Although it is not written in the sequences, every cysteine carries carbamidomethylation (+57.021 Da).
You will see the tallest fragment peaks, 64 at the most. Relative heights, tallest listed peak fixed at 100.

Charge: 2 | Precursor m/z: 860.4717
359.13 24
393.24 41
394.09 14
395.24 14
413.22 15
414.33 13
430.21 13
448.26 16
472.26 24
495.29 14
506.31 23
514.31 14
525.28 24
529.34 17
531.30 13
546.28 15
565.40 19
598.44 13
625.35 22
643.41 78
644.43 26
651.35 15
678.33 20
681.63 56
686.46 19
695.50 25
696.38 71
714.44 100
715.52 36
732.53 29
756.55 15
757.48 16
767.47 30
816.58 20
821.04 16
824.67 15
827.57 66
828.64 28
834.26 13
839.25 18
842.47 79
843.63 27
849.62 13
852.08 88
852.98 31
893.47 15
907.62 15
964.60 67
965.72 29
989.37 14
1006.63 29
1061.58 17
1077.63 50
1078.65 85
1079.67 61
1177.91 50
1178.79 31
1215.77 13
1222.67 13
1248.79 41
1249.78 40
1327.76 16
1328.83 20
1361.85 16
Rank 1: TQELAVNHLAHLFAR
Est. probability: 99%
Other contenders: -
PTMs: none; Molecular formula: C77H122N24O21; Calculated mass: 1718.9216 Da; Error: +4.2 ppm; Backbone bonds with an ion: 10 of 14; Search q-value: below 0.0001; Protein's organism: Cutibacterium granulosum; Order taken from the database: T1-E3, F13-R15
Marked peaks:
359.13 24 b(3)
393.24 41 y(3)
394.09 14 y(3) isotope
395.24 14 n/a
413.22 15 n/a
414.33 13 n/a
430.21 13 n/a
448.26 16 n/a
472.26 24 b(4)
495.29 14 n/a
506.31 23 y(4)
514.31 14 n/a
525.28 24 b(5)-H2O
529.34 17 n/a
531.30 13 n/a
546.28 15 n/a
565.40 19 n/a
598.44 13 n/a
625.35 22 b(6)-NH3
643.41 78 y(5)
644.43 26 y(5) isotope
651.35 15 n/a
678.33 20 n/a
681.63 56 y(12)²⁺
686.46 19 n/a
695.50 25 n/a
696.38 71 y(6)-H2O
714.44 100 y(6)
715.52 36 y(6) isotope
732.53 29 n/a
756.55 15 b(7)
757.48 16 n/a
767.47 30 n/a
816.58 20 n/a
821.04 16 n/a
824.67 15 n/a
827.57 66 y(7)
828.64 28 y(7) isotope
834.26 13 n/a
839.25 18 n/a
842.47 79 n/a
843.63 27 n/a
849.62 13 n/a
852.08 88 n/a
852.98 31 n/a
893.47 15 b(8)
907.62 15 n/a
964.60 67 y(8)
965.72 29 y(8) isotope
989.37 14 n/a
1006.63 29 b(9)
1061.58 17 y(9)-NH3
1077.63 50 b(10)
1078.65 85 y(9)
1079.67 61 y(9) isotope
1177.91 50 y(10)
1178.79 31 y(10) isotope
1215.77 13 n/a
1222.67 13 n/a
1248.79 41 y(11)
1249.78 40 y(11) isotope
1327.76 16 b(12)
1328.83 20 n/a
1361.85 16 y(12)

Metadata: Source species: Cutibacterium granulosum DSM 20700. The protease here was trypsin. Instrument: Orbitrap Fusion Lumos; fragmentation: CID. Low-resolution MS/MS; allow 0.5 m/z on fragment masses.